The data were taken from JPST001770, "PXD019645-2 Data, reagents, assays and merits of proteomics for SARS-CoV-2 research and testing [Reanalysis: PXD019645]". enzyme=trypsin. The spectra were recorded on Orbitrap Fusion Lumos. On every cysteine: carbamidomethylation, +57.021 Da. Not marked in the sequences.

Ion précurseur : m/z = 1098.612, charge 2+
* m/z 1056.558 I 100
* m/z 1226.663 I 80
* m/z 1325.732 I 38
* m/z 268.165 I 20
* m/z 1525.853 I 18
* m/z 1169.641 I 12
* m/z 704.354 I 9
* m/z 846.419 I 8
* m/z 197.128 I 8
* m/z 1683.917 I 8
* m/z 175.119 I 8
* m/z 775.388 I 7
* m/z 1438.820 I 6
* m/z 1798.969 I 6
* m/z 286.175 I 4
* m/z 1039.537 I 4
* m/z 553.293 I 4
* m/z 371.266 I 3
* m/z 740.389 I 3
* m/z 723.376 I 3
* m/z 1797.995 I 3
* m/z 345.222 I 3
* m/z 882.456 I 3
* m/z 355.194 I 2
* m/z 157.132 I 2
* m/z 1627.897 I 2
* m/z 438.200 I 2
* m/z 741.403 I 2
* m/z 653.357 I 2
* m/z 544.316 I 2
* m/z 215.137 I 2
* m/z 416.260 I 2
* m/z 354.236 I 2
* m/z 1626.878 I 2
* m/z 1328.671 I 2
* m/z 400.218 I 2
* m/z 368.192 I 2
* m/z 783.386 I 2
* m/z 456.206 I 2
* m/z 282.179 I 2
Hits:
#1 LTAINGTSLVGLPLAACQAAVR | 50%
#2 ITAINGTSLVGLPLAACQAAVR | 50%
The sequence fits with Ile and with Leu.
Neutral mass: 2195.209 Da
Fragment ions for the leading candidate:
- 175.119: y1
- 197.128: b2-H2O
- 215.137: b2
- 268.165: b3-H2O
- 282.179: internal-PLA
- 286.175: b3
- 345.222: y3
- 400.218: internal-TAIN
- 416.260: y4
- 544.316: y5
- 553.293: b6-NH3
- 653.357: b7-H2O
- 704.354: y6
- 740.389: b8-H2O
- 775.388: y7
- 846.419: y8
- 1039.537: y10-NH3
- 1056.558: y10
- 1169.641: y11
- 1226.663: y12
- 1325.732: y13
- 1438.820: y14
- 1525.853: y15
- 1626.878: y16
- 1683.917: y17